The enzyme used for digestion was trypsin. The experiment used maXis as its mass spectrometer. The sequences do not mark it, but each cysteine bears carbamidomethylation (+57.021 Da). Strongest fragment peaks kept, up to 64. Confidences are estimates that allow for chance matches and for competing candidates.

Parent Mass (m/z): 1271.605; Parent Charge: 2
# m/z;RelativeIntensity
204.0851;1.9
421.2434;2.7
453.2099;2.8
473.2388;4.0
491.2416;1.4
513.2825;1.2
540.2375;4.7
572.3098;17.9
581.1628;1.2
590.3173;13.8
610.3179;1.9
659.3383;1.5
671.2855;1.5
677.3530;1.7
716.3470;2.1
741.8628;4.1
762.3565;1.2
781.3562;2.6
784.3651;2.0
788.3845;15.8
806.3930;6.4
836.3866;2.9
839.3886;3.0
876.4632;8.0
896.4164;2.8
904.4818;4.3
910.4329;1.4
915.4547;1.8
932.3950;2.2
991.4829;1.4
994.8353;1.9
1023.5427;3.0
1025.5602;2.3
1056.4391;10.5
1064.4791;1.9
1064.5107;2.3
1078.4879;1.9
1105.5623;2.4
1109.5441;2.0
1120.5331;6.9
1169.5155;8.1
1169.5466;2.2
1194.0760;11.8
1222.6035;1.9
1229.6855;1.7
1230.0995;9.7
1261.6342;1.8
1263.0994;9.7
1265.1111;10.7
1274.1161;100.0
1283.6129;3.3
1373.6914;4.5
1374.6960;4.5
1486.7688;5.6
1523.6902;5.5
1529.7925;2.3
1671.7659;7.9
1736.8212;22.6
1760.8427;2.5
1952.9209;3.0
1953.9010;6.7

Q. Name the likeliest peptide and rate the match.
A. [+42.0106]-LSFTVSEPEDLLLCGGLESYDR, 0.90

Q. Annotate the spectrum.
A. y15 1736.8212, b5-H2O 572.3098, b7-H2O 788.3845, b5 590.3173, y21^2 1194.0760, y9 1056.4391, precursor-NH3^2 1263.0994, y10 1169.5155, b7 806.3930, b13 1486.7688, y4 540.2375, b12 1373.6914, b12 13C 1374.6960, b4-H2O 473.2388, y17 1952.9209, y7 839.3886, y8 896.4164, y3 453.2099, b16 1760.8427, b6 677.3530, b6-H2O 659.3383, b4 491.2416

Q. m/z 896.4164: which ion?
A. m/z 896.4164 is identified as y8, representing the last 8 residues (GGLESYDR), charge 1+.